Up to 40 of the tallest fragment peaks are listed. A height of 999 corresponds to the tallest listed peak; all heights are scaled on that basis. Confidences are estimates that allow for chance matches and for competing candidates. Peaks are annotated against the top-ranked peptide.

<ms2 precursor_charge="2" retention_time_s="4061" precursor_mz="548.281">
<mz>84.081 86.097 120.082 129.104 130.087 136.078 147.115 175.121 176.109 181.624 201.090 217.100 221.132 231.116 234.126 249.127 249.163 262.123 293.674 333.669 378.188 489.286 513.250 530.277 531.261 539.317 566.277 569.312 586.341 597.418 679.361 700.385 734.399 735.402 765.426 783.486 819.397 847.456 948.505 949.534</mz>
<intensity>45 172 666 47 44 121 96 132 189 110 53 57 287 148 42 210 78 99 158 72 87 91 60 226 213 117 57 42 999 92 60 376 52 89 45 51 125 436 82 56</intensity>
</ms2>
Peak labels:
y1 +R: 175.121
y5: 489.286
y6 +P: 586.341
y6^2+: 293.674
y7 +N: 700.385
y8 +F: 847.456
y9 +T: 948.505
b2 +FT: 249.127
y6-NH3: 569.312
b2-H2O: 231.116
b3-H2O: 378.188
a2: 221.132
int FN-CO: 234.126
int FN: 262.123
Imm-L/I: 86.097
Imm-F: 120.082
Putative peptide: FTFNPSGGLR - 99%
Explained intensity: 65%; Stretches of unproven order: S6-L9

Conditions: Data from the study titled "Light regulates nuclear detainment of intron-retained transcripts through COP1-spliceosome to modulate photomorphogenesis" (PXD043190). The material is from Arabidopsis thaliana. Experimental condition: genotype: DCS2 overexpression (YFP tag); treatment: immunoprecipitation bait DCS2 (YFP tag). Proteins were digested with trypsin. How were the spectra acquired? On Orbitrap Fusion, using HCD.